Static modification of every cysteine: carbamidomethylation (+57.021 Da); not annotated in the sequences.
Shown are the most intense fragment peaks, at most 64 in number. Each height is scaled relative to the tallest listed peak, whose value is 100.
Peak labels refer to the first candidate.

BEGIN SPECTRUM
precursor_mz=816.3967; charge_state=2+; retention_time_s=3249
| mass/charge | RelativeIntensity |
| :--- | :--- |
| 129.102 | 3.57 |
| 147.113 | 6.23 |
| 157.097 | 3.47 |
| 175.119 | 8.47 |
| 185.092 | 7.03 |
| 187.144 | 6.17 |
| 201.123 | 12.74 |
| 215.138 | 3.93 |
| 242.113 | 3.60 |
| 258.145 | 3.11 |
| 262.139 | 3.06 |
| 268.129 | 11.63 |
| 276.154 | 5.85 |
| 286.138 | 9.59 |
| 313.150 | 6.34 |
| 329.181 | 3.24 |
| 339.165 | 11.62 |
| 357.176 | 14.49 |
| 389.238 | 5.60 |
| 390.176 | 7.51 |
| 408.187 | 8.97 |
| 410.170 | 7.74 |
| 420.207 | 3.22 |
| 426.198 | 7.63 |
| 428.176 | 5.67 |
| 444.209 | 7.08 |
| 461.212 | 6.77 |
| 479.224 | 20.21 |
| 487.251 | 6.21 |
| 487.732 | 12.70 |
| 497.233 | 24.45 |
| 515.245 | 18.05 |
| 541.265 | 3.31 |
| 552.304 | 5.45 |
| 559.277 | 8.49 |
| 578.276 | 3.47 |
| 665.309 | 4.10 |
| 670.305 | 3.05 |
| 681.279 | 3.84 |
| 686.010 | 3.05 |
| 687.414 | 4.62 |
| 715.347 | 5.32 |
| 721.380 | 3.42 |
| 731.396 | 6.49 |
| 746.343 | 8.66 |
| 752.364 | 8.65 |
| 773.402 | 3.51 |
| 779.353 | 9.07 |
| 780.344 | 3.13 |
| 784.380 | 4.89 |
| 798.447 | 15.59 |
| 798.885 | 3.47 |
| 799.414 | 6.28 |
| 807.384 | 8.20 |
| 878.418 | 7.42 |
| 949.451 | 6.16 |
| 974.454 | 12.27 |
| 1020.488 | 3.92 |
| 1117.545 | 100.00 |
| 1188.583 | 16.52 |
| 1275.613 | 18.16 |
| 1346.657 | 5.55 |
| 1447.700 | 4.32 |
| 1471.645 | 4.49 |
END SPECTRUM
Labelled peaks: y1+ +K = 147.113; y2+ +D = 262.139; y4+ +SA = 420.207; y6+ +SA = 578.276; y7+ +S = 665.309; y8+ +N = 779.353; y9+ +V = 878.418; y10+ +A = 949.451; y11+ +A = 1020.488; y12+ +P = 1117.545; y12++ = 559.277; y13+ +A = 1188.583; y14+ +S = 1275.613; y15+ +A = 1346.657; y16+ +T = 1447.700; b2+ +PS = 185.092; b3+ +T = 286.138; b4+ +A = 357.176; b5+ +S = 444.209; b6+ +A = 515.245; y1-H2O+ = 129.102; y16-H2O++ = 715.347; b3-H2O+ = 268.129; b4-H2O+ = 339.165; b5-H2O+ = 426.198; b6-H2O+ = 497.233; a2+ = 157.097; a3+ = 258.145; a4+ = 329.181; a6+ = 487.251; precursor-H2O++ = 807.384
Leading candidate: PSTASAPAAVNSSASADK
Conf.: 0.99
Modifications: none; Share of listed intensity explained: 60%; Cleavages seen: 14 of 17; Source protein: Poly [ADP-ribose] polymerase 1 (PARP1, P09874); Residues: 371-388; Protein's organism: Homo sapiens

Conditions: Biological source: Homo sapiens. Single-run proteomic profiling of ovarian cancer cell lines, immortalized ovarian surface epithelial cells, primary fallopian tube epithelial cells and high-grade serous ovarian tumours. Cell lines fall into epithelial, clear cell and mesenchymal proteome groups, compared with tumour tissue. Conditions of this sample: material: cell line; strain: 59M. Precursor fragmentation: HCD.